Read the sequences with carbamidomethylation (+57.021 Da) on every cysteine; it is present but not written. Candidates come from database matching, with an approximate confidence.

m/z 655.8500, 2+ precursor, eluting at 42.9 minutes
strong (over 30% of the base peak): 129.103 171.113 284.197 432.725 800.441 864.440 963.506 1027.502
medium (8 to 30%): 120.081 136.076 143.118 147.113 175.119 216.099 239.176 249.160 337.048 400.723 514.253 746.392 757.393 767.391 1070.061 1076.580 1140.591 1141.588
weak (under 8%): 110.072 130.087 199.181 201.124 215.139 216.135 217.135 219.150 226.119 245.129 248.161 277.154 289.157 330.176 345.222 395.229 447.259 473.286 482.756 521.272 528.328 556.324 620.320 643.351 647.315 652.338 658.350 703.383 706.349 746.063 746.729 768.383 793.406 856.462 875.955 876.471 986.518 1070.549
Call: AVIYPFM(+15.99)QGLR (high)
Modifications: oxidation on M7 | Organism: Homo sapiens | Order taken from the database: A1-V2, G9-L10
Fragment assignments:
864.44	y7
800.44	y7-CH4SO
432.73	y7^2+
284.20	b3
171.11	b2
1027.50	y8
963.51	y8-CH4SO
136.08	Y immonium
143.12	a2
120.08	F immonium
514.25	y8^2+
767.39	y6
249.16	internal IY-CO
1141.59	y9 isotope
1140.59	y9
175.12	y1
400.72	y7-CH4SO^2+
620.32	y5
245.13	internal PF
217.14	internal PF-CO
447.26	b4
473.29	y4
556.32	y5-CH4SO
277.15	internal IY
345.22	y3

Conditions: Organism of origin: Homo sapiens. The data were collected using HCD fragmentation.